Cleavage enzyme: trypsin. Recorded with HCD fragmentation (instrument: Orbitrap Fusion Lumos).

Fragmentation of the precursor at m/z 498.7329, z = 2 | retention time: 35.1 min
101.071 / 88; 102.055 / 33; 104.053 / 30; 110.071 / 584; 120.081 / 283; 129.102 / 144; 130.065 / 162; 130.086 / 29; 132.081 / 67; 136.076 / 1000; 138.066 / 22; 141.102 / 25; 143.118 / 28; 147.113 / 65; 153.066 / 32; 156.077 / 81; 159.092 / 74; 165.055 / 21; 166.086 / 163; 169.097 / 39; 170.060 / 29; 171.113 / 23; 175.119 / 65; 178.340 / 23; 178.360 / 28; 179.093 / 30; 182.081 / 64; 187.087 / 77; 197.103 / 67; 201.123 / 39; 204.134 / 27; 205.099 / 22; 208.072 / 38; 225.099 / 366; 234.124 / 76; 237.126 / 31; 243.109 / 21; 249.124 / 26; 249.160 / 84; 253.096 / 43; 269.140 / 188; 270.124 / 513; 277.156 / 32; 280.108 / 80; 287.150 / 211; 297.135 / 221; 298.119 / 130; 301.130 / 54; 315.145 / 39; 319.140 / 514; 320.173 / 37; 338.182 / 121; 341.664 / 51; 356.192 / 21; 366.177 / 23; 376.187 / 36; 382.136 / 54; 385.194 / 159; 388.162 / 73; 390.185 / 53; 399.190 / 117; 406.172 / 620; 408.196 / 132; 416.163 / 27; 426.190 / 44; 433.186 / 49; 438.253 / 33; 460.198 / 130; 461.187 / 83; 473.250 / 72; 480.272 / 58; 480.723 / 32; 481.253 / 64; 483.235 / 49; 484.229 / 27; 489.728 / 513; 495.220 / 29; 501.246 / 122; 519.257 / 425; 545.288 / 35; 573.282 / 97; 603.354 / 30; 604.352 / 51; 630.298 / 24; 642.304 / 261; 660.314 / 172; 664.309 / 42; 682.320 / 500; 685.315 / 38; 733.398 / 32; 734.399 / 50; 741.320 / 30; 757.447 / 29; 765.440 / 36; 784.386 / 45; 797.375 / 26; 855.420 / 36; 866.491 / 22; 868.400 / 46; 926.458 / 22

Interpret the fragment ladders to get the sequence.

For precursor m/z 498.7329 and charge 2+: neutral mass 995.451 Da.

y series (read from the C-terminus; start 19.018, water plus a proton):
y1 182.081: +163.063 = Y
y2 319.140: +137.059 = H
y3 406.172: +87.032 = S
y4 519.257: +113.085 = L/I
y5 682.320: +163.063 = Y
y6 868.400: +186.080 = W
What is left from the last y ion to MH+: 128.06 = Q

Match: QWYLSHY, calculated mass 995.450 Da. These steps cannot tell L from I.

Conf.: 99%
Fragment matches:
Imm-Y	136.076
y3	406.172
Imm-H	110.071
y2	319.140
p-H2O^2	489.728
y5	682.320
y4	519.257
internal SH	225.099
b2-H2O	297.135
a2	287.150
b5-H2O	660.314
b6^2	408.196
b2-NH3	298.119
b3-H2O	460.198
y4-H2O	501.246
internal LSH	338.182
b6-H2O^2	399.190
b4-H2O	573.282
a1	101.071
internal YL-CO	249.160
b3-NH3	461.187
Imm-W	159.092
y3-H2O	388.162
internal SH-CO	197.103
y1	182.081
y2-H2O	301.130
y5^2	341.664
y6	868.400
y5-H2O	664.309
b2	315.145
internal LS	201.123
internal LSH-H2O	320.173
internal YL	277.156
b6-H2O	797.375